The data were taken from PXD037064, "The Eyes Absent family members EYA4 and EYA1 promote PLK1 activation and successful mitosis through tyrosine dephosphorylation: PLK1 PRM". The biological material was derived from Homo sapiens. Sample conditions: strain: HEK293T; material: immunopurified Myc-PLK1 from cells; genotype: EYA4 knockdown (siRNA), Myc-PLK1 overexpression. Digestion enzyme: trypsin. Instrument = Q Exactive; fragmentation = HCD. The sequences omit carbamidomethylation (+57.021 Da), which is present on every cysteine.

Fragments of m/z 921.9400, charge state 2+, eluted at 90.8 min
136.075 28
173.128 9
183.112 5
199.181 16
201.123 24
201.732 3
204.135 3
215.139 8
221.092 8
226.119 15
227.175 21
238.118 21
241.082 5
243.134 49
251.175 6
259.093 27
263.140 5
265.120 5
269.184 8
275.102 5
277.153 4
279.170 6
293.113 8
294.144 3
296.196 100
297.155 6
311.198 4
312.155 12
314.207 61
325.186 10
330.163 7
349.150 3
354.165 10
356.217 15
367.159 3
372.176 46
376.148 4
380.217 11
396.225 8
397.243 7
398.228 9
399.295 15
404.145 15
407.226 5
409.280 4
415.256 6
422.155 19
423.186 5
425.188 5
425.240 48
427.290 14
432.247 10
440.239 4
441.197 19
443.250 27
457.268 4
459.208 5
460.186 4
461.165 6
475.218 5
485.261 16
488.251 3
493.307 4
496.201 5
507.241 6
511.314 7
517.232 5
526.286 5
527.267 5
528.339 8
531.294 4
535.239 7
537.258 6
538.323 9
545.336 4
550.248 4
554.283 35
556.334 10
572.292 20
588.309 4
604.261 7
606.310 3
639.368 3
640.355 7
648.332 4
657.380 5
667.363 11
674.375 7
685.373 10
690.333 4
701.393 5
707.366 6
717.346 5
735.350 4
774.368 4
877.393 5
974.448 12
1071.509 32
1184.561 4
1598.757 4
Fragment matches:
b(2) +IE: 243.134
b(3) +E: 372.176
b(4) +Y: 535.239
y(2)-17: 201.123
b(3)-18: 354.165
b(4)-18: 517.232
a(2): 215.139
a(4): 507.241
imm(Y): 136.075
Matches:
1. IEEYIEDYNQINTAK (confidence 40%)